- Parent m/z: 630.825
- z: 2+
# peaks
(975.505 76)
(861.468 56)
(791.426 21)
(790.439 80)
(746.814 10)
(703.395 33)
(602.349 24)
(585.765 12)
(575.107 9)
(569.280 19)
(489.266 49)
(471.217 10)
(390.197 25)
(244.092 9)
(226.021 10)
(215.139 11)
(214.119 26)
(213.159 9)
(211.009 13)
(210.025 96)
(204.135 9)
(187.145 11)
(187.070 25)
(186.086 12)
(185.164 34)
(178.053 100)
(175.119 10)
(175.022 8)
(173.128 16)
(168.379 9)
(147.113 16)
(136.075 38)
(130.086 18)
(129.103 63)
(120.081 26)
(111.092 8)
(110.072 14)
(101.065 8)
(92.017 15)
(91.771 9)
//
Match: ADVNASTLVD[Carbamidomethyl]AK - 75%
Identified fragments: y1-18 (129.103) | y1-17 (130.086) | y1 (147.113) | b2 (187.070) | y3 (390.197) | b5 (471.217) | y4 (489.266) | y5 (602.349) | y6 (703.395) | y7 (790.439) | y8 (861.468) | y9 (975.505)

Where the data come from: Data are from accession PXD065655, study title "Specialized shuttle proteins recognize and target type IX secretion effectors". organism=Flavobacterium johnsoniae. Enzyme used for proteolysis: trypsin. Acquisition instrument: Q Exactive Plus. The peak lists were processed by MaxQuant, which moves fragments of known charge to their 1+ m/z.